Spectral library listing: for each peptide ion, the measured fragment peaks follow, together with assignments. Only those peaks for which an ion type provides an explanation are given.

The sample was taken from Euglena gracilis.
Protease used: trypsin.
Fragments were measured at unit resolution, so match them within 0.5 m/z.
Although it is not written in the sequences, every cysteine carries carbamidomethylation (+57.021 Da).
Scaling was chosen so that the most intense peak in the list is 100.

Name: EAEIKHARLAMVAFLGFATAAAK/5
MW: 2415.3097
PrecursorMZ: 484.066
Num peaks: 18
289.16 24 y3
360.19 24 y4
461.25 46 y5
525.78 15 y11-NH3²⁺ or y11-H2O²⁺
532.28 87 y6
534.28 12 y11²⁺
560.78 18 b10²⁺
617.31 19 b11-NH3²⁺ or b11-H2O²⁺
625.81 14 b11²⁺
652.84 17 b18³⁺ or y19-H2O³⁺
661.36 12 y7-H2O
666.35 29 b12-H2O²⁺
675.35 100 b12²⁺
701.87 36 b13-H2O²⁺
710.87 68 b13²⁺
736.39 19 y8
784.41 48 b14²⁺
860.95 12 b16-NH3²⁺ or b16-H2O²⁺
Probability: 0.99